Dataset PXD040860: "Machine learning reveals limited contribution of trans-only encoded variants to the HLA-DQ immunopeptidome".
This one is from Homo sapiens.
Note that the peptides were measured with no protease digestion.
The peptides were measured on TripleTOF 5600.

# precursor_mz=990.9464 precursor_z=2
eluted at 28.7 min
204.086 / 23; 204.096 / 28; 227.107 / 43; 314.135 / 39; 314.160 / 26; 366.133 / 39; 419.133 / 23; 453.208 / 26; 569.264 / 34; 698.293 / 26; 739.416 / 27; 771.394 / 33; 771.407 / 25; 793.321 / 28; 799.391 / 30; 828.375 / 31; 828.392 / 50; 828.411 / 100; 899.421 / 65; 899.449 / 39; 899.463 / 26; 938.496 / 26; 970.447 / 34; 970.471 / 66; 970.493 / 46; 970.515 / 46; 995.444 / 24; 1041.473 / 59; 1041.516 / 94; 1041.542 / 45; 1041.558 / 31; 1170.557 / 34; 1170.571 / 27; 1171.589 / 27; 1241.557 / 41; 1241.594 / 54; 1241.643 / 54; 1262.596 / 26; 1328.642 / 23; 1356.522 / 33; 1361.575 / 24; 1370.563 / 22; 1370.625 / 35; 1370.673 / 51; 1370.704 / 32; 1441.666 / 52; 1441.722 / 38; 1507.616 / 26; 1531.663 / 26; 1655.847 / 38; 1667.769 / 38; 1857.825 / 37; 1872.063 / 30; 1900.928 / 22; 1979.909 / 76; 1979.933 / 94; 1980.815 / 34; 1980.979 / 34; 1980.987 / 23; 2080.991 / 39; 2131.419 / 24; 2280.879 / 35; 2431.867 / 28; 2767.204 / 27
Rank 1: SPEPEAEAEAAAGPGPCERL (99%)
PTMs: none
Formula: C82H129N23O32S
Calculated mass: 1979.8895 Da
Error: -5.7 ppm
Matched intensity: 25%
Cleavages seen: 10 of 19
From protein: Sequestosome-1 (SQSTM1, Q13501)
Observed mass: 1979.878 Da
Order not shown by the fragments: S1-E3, P4-E5, P14-L20
Peaks accounted for: [(771.394, "y7"), (828.411, "y8"), (899.449, "y9"), (970.471, "y10"), (1041.516, "y11"), (1170.557, "y12"), (1241.594, "y13"), (1370.625, "y14"), (1441.666, "y15"), (1667.769, "y17"), (314.135, "b3"), (793.321, "b8-H2O")]